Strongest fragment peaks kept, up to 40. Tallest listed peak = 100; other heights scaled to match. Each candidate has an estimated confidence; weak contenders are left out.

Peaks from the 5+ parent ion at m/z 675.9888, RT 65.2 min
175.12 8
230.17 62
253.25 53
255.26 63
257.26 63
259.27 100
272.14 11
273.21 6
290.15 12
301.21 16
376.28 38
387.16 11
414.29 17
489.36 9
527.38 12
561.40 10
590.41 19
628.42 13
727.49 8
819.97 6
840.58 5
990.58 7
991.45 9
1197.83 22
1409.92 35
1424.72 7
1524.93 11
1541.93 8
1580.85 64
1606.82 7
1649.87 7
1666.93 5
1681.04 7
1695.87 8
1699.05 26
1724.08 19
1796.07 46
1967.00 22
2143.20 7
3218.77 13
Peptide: (+229.16)-AILTVLK(+229.16)PDDRN(+0.98)SFNLEREDTIK(+229.16) (tentative, 50%) / (+229.16)-AILTVLK(+229.16)PDDRNSFN(+0.98)LEREDTIK(+229.16) (tentative, 40%) / (+229.16)-AILTVLK(+229.16)PDDRNSFNLEREDTIK(+229.16) isolated at M+1 (speculative, 5%)
From protein: Cupin type-1 domain-containing protein (KIW84_055587, A0A9D4WZ10)
Residues: 104-126
Neutral mass: 3374.908 Da
Ions assigned (first sequence):
376.28  y1
489.36  y2
590.41  y3
990.58  y6
1580.85  y11
1695.87  y12
1967.00  y14
301.21  b1
414.29  b2
527.38  b3
628.42  b4
727.49  b5
840.58  b6
1197.83  b7
1409.92  b9
1524.93  b10
1681.04  b11
1796.07  b12
273.21  a1
272.14  DR internal
387.16  DDR internal
230.17  cleaved tag

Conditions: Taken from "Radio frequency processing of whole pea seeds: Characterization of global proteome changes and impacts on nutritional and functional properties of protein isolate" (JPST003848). The biological source of the sample is Lathyrus oleraceus subsp. oleraceus. Experimental condition: material: seed protein isolate. The digestion used trypsin. Measured on Q Exactive.